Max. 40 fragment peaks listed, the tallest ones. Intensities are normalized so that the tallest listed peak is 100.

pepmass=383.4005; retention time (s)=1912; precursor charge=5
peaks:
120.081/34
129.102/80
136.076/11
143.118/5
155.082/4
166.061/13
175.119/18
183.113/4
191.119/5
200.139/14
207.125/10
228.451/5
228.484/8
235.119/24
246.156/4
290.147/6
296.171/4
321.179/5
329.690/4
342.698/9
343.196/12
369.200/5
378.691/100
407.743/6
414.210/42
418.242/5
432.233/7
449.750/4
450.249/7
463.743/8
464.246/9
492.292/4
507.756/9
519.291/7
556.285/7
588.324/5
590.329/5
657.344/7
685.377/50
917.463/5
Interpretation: VPHPHPHPPPYPHFTR
Confidence: 90%
Modified residues: none | Mass error: +0.8 ppm | Share of listed intensity explained: 16% | Backbone bonds with an ion: 5 of 15 | From protein: Scaffold attachment factor B2 (SAFB2, Q14151) | Taxon: Homo sapiens
Assignments: 120.08 (F immonium) | 136.08 (Y immonium) | 175.12 (y1) | 507.76 (y8^2+) | 556.29 (y9^2+) | 657.34 (y5) | 917.46 (y7)

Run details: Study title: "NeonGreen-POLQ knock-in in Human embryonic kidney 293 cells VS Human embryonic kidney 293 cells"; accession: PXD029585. Source organism: Homo sapiens. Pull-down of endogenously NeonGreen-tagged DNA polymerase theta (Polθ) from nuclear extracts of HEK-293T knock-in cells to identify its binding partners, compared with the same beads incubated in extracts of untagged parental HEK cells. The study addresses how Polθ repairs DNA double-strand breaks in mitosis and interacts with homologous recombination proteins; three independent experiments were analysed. Experimental condition: strain: HEK-293T; material: nuclear extract; extract: mNeonGreen-Trap immunoprecipitation. Digest: trypsin. Spectra were acquired by HCD fragmentation; the instrument was Orbitrap Exploris 480.